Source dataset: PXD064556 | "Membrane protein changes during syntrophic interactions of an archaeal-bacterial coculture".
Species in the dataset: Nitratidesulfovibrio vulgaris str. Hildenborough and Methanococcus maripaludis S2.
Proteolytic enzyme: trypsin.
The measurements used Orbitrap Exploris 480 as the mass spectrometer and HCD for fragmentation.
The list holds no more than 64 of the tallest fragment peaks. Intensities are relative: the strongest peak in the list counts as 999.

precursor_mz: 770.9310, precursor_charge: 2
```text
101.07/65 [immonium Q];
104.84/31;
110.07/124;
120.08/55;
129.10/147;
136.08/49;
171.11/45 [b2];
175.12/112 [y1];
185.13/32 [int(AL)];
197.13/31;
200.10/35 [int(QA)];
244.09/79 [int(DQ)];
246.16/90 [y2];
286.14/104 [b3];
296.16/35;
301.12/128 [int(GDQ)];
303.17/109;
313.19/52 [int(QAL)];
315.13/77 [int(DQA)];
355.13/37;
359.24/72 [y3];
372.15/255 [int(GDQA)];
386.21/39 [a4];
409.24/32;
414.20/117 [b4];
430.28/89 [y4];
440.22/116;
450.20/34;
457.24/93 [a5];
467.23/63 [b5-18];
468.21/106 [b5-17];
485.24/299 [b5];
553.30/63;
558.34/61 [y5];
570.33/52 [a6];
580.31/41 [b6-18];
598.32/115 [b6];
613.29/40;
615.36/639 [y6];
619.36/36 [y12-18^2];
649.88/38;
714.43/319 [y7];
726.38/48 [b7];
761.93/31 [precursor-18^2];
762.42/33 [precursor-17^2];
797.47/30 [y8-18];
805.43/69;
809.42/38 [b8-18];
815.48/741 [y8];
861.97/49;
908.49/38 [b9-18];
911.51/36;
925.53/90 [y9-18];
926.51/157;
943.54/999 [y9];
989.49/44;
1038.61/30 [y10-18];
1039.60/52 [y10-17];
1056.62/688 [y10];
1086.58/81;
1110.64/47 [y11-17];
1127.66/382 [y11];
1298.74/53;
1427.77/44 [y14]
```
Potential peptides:
  IGDQALQTVGQALAR	99%
Monoisotopic mass: 1539.8369 Da
Source protein: diguanylate cyclase (DVU_1786, Q72B52)
Precursor neutral mass: 1539.847 Da
Order taken from the database: none